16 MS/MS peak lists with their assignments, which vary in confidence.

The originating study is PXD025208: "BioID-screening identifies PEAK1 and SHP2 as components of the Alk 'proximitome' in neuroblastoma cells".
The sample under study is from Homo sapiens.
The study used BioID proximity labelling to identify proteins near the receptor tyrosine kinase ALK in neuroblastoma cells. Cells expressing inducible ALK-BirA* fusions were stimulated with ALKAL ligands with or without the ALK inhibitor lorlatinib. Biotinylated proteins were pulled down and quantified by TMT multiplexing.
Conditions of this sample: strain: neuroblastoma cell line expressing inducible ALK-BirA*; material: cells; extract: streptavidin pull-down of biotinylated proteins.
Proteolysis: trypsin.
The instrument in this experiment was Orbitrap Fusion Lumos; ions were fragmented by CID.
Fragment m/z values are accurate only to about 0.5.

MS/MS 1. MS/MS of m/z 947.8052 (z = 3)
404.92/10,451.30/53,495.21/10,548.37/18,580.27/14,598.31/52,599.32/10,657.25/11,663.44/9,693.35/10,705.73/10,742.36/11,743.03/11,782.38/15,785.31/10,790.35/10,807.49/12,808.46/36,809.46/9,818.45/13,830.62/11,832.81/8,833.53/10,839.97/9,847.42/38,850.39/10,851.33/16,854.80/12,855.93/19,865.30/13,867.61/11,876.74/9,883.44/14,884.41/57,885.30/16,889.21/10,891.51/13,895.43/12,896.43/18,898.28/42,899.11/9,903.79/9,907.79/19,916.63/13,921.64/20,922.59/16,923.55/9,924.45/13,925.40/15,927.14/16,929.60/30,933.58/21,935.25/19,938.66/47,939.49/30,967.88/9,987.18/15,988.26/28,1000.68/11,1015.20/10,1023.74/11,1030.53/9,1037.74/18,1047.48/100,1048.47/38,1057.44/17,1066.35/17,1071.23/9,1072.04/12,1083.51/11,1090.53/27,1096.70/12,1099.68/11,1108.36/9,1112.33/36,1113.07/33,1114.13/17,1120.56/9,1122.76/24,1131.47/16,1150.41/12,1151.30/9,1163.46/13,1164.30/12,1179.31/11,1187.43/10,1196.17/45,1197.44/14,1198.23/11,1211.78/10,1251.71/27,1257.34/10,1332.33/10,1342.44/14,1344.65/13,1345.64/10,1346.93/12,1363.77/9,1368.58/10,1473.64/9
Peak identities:
- y1, 451.30
- y2, 598.31
- y4, 808.46
- y4^2, 404.92
- y5, 922.59
- y9, 1368.58
- y13^2, 898.28
- y18^2, 1211.78
- b4, 785.31
- b5, 884.41
- b6, 1047.48
- b9, 1344.65
- b10, 1473.64
- b17^2, 1122.76
- b18^2, 1196.17
- y2 13C, 599.32
- y4 13C, 809.46
- b5 13C, 885.30
- y5 13C, 923.55
- b6 13C, 1048.47
- b9 13C, 1345.64
ID: (+304.21)-DSDYVYPSLESDEDNPIFK(+304.21), 98%
Formula: C115[13C]14H191N23[15N]4O44 | Calculated monoisotopic mass: 2840.3889 Da | Protein: Lysine-specific demethylase PHF2 (PHF2, O75151)

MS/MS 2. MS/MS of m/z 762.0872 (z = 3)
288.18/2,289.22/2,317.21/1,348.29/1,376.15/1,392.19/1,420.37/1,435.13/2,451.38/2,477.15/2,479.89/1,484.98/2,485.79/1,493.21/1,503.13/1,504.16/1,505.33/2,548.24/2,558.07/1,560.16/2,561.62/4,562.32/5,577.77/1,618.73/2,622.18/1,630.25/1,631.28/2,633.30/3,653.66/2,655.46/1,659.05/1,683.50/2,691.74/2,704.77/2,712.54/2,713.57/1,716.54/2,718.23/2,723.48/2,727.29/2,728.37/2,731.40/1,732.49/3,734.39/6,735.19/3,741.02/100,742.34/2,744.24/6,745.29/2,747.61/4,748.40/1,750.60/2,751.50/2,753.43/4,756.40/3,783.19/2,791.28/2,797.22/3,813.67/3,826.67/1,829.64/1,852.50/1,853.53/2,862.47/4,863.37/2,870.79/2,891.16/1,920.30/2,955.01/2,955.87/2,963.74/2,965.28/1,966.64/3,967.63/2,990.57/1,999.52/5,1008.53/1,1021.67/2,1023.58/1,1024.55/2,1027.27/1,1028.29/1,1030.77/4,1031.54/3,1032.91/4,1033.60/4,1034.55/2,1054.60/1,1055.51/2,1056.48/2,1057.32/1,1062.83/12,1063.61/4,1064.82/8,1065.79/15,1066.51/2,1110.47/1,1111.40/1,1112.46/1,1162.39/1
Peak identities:
- b3, 562.32
- b4, 633.30
- b9^2, 747.61
- b10^2, 797.22
ID: (+304.21)-AGEAGK(+304.21)LEEVM(+15.99)QELR, 75%

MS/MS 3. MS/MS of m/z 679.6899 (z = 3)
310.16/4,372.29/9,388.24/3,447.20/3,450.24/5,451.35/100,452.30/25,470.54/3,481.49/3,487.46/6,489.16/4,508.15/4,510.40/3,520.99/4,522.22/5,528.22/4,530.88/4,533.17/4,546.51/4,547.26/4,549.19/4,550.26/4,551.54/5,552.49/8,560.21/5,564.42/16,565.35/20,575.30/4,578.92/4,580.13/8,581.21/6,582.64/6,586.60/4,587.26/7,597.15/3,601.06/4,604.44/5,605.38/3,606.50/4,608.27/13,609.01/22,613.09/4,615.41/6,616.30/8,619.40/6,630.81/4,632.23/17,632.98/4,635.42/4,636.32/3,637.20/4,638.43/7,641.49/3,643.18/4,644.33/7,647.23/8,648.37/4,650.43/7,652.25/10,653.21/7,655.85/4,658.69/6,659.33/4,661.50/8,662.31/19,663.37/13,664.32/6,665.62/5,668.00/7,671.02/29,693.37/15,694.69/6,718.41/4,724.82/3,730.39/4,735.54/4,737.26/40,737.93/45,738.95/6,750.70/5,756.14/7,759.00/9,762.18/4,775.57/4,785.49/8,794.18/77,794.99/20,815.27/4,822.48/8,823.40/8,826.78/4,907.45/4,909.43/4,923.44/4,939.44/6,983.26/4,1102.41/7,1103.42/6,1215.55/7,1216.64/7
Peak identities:
- y1, 451.35
- y2, 564.42
- y3, 693.37
- y4, 822.48
- b2, 565.35
- b5, 939.44
- b6, 1102.41
- b7, 1215.55
- b7^2, 608.27
- b10^2, 794.18
- b9^2 or y9^2, 737.26
- y1 13C, 452.30
ID: (+304.21)-EMENMYIEELK(+304.21), 95%
Formula: C77[13C]14H147N15[15N]4O28S2 | Calculated monoisotopic mass: 2036.0455 Da | Protein: Calcium-dependent secretion activator 1 (CADPS, Q9ULU8)

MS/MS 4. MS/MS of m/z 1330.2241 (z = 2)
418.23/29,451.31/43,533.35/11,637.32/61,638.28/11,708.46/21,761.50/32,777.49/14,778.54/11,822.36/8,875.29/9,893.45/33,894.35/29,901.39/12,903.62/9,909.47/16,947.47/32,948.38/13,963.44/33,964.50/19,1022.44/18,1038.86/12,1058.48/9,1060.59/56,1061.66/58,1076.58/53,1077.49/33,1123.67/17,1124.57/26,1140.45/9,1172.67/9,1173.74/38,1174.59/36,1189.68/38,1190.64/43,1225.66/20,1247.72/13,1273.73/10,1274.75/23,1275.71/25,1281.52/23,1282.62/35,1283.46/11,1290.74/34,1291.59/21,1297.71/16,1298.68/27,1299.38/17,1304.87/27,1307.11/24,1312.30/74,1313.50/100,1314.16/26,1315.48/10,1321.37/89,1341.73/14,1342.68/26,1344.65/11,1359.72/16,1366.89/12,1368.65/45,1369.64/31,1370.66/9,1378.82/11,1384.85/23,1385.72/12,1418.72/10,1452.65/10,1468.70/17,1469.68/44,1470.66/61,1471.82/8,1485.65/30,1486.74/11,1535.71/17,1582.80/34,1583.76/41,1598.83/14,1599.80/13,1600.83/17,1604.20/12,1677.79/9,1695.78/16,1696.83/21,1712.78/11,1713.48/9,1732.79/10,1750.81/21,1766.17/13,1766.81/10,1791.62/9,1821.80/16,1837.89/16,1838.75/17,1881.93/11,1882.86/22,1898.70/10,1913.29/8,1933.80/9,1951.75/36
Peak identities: no ion series assigned
ID: no confident match

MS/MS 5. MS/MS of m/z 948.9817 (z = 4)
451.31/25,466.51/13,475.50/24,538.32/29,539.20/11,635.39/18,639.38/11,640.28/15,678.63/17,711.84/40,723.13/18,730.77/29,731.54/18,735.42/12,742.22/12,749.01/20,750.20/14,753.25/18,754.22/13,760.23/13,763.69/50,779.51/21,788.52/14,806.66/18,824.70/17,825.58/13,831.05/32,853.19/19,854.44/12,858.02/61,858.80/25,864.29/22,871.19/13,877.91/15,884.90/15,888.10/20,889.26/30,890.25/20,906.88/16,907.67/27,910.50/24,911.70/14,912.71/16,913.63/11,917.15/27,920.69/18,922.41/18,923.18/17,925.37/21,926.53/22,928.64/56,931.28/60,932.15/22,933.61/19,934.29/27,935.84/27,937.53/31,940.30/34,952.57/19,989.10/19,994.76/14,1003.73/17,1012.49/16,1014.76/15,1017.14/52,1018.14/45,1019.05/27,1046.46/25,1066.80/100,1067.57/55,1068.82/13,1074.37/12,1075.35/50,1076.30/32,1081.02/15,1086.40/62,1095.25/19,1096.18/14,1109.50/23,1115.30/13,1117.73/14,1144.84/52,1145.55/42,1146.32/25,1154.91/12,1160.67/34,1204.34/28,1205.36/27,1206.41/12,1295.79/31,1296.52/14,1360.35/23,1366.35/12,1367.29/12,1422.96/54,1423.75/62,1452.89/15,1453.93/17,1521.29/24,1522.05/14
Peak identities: no ion series assigned
ID: no confident match

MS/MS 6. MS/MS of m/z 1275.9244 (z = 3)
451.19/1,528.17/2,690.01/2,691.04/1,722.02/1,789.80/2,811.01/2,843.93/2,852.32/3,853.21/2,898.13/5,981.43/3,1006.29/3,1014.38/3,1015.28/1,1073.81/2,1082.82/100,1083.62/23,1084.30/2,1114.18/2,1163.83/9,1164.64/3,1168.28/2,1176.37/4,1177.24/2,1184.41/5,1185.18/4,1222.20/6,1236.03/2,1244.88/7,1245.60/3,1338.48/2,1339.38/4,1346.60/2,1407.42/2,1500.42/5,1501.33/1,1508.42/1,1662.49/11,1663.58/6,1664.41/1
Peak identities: no ion series assigned
ID: no confident match

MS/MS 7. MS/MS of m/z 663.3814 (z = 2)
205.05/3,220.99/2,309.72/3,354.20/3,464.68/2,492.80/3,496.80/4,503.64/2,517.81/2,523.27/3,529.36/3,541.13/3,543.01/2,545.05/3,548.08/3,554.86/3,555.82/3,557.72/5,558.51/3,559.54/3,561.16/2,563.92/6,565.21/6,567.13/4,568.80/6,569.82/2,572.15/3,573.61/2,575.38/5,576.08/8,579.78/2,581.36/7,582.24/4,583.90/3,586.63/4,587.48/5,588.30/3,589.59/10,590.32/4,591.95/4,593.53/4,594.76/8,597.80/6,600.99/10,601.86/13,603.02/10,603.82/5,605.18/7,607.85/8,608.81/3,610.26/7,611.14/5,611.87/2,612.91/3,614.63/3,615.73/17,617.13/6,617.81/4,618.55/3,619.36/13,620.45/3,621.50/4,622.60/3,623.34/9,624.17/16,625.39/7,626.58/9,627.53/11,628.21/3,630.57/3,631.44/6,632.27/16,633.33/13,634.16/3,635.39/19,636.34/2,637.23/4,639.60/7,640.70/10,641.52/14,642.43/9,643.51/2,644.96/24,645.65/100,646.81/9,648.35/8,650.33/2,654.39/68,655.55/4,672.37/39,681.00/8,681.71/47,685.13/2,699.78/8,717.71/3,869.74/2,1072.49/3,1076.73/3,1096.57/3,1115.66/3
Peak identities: no ion series assigned
ID: no confident match

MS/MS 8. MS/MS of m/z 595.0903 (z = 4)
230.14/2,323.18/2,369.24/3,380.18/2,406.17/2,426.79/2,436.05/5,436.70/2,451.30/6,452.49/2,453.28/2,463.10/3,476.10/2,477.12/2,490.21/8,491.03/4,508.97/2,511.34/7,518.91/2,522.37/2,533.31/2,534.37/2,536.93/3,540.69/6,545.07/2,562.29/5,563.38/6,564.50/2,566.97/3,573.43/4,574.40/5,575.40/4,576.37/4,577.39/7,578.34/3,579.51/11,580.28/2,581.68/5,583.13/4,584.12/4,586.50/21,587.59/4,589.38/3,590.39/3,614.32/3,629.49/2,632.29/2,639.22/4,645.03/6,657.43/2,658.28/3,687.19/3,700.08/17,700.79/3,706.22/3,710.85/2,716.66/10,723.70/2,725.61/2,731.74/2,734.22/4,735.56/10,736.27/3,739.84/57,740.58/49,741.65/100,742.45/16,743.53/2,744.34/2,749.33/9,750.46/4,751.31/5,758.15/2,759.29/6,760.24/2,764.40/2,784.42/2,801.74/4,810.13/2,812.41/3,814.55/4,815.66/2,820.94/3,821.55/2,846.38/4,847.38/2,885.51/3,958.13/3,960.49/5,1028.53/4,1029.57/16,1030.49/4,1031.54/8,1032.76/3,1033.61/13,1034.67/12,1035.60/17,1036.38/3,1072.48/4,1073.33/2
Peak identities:
- y5, 463.10
- y8, 759.29
- y9, 846.38
- y11, 1072.48
- y14^2, 700.08
- y16^2, 820.94
- b3^2, 490.21
- b16^3, 735.56
- y8 13C, 760.24
- y9 13C, 847.38
- y11 13C, 1073.33
ID: (+304.21)-K(+304.21)LEGIRPESPAQGSGSR, 80%

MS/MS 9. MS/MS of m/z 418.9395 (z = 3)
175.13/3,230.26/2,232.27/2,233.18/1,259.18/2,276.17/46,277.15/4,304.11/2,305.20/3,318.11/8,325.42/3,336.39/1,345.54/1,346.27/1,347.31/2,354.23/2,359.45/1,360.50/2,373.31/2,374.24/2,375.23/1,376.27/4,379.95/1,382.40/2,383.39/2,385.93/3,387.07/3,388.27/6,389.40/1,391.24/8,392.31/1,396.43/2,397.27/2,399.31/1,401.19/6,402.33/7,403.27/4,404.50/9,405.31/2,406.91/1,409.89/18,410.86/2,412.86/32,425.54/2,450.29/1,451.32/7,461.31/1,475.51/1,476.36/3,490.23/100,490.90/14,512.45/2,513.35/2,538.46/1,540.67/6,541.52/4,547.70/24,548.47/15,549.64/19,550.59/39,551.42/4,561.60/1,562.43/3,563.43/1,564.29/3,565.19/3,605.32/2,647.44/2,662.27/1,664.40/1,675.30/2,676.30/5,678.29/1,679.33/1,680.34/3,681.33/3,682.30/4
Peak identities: no ion series assigned
ID: no peptide assigned

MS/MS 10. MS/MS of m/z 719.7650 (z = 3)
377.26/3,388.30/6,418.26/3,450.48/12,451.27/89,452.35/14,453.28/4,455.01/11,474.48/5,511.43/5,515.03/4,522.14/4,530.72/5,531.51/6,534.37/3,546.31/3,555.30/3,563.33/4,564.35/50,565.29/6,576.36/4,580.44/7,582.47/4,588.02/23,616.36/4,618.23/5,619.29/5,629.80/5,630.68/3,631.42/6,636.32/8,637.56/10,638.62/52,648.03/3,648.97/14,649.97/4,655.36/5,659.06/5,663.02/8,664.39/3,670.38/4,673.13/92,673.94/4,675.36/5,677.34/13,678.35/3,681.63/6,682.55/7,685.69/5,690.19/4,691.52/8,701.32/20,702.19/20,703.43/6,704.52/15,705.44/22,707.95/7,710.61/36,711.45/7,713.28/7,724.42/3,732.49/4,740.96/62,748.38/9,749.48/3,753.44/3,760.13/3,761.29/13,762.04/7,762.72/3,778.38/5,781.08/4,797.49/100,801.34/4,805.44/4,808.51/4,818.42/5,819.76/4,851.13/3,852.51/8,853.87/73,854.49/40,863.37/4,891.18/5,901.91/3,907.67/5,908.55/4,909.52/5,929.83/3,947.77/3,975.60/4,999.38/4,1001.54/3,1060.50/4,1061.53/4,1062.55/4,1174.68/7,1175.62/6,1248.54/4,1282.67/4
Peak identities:
- y1, 451.27
- y2, 564.35
- y3, 677.34
- y4, 748.38
- b5, 805.44
- b9^2, 648.97
- b10^2, 705.44
- b11^2, 740.96
- b12^2, 797.49
- b13^2, 853.87
- y1 13C, 452.35
- y2 13C, 565.29
- y3 13C, 678.35
- y4 13C, 749.48
ID: (+304.21)-ASQTLSFQEIALLK(+304.21), 80%

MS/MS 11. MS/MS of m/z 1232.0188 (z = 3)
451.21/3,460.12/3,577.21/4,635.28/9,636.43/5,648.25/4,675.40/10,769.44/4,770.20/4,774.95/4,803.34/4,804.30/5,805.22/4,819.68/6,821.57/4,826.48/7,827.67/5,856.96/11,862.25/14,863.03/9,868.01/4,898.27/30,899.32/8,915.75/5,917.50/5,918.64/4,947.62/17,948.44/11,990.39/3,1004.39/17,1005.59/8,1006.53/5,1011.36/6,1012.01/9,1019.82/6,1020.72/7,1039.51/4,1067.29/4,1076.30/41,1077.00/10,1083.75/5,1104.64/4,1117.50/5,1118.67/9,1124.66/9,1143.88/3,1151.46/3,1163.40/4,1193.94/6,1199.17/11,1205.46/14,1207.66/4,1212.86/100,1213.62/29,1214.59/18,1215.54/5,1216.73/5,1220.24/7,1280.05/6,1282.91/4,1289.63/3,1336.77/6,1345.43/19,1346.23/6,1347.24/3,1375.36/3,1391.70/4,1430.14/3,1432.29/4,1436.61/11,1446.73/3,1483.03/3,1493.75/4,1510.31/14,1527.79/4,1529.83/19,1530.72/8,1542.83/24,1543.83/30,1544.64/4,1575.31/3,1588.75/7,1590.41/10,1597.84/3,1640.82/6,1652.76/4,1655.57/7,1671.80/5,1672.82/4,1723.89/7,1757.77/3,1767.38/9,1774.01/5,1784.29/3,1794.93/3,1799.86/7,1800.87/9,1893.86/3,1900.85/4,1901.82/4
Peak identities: no ion series assigned
ID: none found

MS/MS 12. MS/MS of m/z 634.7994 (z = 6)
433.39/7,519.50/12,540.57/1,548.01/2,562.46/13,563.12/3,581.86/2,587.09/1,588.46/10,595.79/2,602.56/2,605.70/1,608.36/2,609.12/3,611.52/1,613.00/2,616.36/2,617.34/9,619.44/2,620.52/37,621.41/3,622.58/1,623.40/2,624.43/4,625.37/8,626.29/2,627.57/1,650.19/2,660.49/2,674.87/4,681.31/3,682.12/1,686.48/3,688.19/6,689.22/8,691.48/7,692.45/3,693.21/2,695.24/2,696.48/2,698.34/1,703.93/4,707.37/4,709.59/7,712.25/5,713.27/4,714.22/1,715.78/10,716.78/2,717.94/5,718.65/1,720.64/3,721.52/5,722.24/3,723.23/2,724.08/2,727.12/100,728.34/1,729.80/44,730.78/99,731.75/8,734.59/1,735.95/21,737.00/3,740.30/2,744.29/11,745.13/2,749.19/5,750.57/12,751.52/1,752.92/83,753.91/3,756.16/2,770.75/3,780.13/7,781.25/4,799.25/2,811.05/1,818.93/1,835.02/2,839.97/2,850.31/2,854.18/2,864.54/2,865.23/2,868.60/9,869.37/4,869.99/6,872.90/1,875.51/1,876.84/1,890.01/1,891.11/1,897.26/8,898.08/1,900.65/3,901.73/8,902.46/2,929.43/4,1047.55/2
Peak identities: no ion series assigned
ID: no confident match

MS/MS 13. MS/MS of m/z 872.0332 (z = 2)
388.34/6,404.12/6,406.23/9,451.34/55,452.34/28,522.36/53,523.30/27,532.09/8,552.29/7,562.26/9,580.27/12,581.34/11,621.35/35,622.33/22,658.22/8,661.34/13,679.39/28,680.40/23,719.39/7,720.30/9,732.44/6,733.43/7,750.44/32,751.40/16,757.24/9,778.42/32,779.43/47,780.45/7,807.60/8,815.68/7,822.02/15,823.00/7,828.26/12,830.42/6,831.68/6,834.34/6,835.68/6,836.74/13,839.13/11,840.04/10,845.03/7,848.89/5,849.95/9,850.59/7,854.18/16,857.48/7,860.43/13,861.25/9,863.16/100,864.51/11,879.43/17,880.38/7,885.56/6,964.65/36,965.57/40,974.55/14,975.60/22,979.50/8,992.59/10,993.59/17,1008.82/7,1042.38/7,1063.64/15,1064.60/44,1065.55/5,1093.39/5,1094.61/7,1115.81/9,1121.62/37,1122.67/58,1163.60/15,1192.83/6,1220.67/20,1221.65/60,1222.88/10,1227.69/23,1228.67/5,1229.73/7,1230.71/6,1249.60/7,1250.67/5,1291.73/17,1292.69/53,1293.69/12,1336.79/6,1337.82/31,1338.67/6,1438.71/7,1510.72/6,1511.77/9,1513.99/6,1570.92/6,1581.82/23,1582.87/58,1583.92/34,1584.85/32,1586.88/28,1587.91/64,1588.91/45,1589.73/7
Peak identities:
- y1, 451.34
- y2, 522.36
- y3, 621.35
- y4, 750.44
- y6, 964.65
- y7, 1063.64
- y9, 1249.60
- y10, 1336.79
- b1, 406.23
- b3, 580.27
- b4, 679.39
- b5, 778.42
- b6, 879.43
- b7, 992.59
- b8, 1121.62
- b9, 1220.67
- b10, 1291.73
- y4-H2O, 732.44
- y4-NH3, 733.43
- b3-H2O, 562.26
- b4-H2O, 661.34
- b7-H2O, 974.55
- a3, 552.29
- y4 13C, 751.40
- b6 13C, 880.38
- y9 13C, 1250.67
ID: (+304.21)-TSSVVTLEVAK(+304.21) with an M+1 precursor, 90%
Formula: C65[13C]14H138N14[15N]4O24 | Calculated monoisotopic mass: 1741.0482 Da

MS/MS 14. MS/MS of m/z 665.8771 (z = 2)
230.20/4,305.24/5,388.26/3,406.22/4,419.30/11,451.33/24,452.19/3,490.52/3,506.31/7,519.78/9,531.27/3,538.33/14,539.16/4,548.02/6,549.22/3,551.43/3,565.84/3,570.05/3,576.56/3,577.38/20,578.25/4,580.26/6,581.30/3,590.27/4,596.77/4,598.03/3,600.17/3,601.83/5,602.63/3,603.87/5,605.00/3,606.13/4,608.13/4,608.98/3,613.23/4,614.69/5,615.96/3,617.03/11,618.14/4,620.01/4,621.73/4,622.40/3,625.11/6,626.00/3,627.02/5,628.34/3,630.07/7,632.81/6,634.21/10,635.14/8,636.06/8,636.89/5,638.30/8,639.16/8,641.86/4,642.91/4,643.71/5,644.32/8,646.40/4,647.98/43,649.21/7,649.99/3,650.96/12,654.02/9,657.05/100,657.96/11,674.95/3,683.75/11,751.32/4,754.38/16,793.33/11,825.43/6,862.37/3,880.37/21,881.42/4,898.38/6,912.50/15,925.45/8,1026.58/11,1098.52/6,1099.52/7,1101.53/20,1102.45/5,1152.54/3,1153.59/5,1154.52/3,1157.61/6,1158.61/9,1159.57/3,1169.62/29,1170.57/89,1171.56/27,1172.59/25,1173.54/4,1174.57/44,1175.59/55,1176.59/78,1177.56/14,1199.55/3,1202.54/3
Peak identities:
- y1, 451.33
- y2, 538.33
- y4, 754.38
- y6, 925.45
- b1, 406.22
- b3, 577.38
- b5, 793.33
- b6, 880.37
- b4-H2O, 646.40
- b6-H2O, 862.37
- p-H2O^2, 657.05
- y1 13C, 452.19
- y2 13C, 539.16
- b3 13C, 578.25
- b6 13C, 881.42
ID: (+304.21)-TGNSESK(+304.21), 40%

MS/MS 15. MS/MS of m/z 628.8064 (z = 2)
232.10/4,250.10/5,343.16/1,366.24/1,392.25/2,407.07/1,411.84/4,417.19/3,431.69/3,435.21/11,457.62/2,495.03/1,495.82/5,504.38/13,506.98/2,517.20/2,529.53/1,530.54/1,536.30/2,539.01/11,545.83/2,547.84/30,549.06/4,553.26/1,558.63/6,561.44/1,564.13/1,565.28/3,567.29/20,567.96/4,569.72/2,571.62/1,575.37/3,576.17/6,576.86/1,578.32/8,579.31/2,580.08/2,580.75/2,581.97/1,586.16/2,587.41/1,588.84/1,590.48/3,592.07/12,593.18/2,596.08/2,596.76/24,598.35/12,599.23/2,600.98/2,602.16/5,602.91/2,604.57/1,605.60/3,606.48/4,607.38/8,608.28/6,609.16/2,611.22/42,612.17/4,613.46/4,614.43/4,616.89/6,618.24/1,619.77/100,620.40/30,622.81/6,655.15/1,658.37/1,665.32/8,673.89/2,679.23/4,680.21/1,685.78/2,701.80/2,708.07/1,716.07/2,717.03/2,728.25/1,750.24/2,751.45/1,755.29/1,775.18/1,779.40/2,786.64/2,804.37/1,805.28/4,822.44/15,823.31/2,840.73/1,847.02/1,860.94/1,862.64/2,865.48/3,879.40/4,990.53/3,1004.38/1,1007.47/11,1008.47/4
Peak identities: no ion series assigned
ID: no peptide assigned

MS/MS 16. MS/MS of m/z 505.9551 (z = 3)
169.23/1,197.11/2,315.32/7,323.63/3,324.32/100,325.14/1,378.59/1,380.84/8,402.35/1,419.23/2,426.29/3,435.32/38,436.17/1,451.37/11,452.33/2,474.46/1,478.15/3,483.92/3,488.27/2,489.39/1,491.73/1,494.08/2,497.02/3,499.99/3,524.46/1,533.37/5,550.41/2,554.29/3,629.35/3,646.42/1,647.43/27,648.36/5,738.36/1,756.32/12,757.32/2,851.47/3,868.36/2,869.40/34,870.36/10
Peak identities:
- y1, 451.37
- y2, 550.41
- y3, 647.43
- y3^2, 324.32
- y5, 851.47
- b5, 869.40
- b5^2, 435.32
- y3-H2O, 629.35
- p-H2O^3, 499.99
- y1 13C, 452.33
- b5 13C, 870.36
ID: (+304.21)-DMNGFPVK(+304.21), 85%
Formula: C56[13C]14H112N12[15N]4O18S | Calculated monoisotopic mass: 1514.8412 Da | Protein: Isoform 2 of Serine/threonine-protein kinase Sgk1 (SGK1, O00141-2)